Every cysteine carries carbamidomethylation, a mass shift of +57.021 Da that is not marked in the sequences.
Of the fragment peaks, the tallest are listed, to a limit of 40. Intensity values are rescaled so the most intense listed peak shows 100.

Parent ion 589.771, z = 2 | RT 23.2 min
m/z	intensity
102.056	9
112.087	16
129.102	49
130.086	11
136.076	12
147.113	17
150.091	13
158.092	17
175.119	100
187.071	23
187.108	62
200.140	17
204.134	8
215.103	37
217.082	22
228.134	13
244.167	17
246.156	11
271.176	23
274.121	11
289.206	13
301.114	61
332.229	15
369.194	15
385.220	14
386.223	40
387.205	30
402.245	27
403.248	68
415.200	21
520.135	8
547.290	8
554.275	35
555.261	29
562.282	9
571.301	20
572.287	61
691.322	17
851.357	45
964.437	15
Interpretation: DVICEDDKGK (prob. 0.99)
Modifications: only the fixed ones
Calculated monoisotopic mass: 1177.5285 Da
Bond coverage: 7 of 9
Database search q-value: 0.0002
From protein: Ski-like protein (SKIL, P12757)
Location: 520-529
Protein's organism: Homo sapiens
Observed mass: 1177.527 Da
Annotated peaks: 102.06 immonium E, 129.10 y_1-H2O, 130.09 y_1-NH3, 147.11 y_1, 187.11 a_2, 204.13 y_2, 215.10 b_2, 332.23 y_3, 520.14 int CEDD, 562.28 y_5, 691.32 y_6, 851.36 y_7, 964.44 y_8

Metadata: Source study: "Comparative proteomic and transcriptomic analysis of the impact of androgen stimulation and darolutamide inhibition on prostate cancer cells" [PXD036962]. Material from Homo sapiens was analysed. Conditions of this sample: strain: VCaP; material: prostate cancer cell line. Digestion of the proteins employed trypsin. Run on Q Exactive Plus, fragmented with HCD.